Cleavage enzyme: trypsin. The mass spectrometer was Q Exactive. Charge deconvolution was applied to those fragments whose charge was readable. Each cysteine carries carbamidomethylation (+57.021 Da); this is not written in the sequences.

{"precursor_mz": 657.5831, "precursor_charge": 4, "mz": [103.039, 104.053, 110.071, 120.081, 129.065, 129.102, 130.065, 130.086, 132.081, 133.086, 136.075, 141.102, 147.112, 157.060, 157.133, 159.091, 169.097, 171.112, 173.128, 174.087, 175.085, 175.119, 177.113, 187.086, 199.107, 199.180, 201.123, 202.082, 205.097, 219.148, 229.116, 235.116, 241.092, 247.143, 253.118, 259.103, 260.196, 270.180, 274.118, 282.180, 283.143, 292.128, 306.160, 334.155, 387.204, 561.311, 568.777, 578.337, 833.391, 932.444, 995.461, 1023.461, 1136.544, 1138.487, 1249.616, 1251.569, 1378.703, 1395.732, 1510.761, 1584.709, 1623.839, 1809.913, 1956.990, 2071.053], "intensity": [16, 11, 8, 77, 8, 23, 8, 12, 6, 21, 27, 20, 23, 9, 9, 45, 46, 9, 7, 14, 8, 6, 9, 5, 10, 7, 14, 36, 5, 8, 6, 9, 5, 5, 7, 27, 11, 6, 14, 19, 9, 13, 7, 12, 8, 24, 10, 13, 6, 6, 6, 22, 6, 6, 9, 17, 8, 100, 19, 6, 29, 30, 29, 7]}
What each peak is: 147.11 -> y1 | 260.20 -> y2 | 1395.73 -> y11 | 1510.76 -> y12 | 1623.84 -> y13 | 1809.91 -> y14 | 1956.99 -> y15 | 202.08 -> b2 | 259.10 -> b3 | 129.10 -> y1-H2O | 130.09 -> y1-NH3 | 1378.70 -> y11-NH3 | 241.09 -> b3-H2O | 174.09 -> a2 | 141.10 -> internal PA-CO | 169.10 -> internal PA | 201.12 -> internal LD-CO | 229.12 -> internal LD | 282.18 -> internal PAI | 306.16 -> internal FW-CO | 334.16 -> internal FW | 104.05 -> imm M | 110.07 -> imm H | 120.08 -> imm F | 136.08 -> imm Y | 159.09 -> imm W
First choice: NSGMPAIFWLDPYRPHENELIK 0.90
Molecular formula: C121H179N31O33S; Theoretical neutral mass: 2626.3002 Da; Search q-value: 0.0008; Precursor neutral mass: 2626.303 Da; Order not shown by the fragments: N1-S2, M4-I7, P12-L20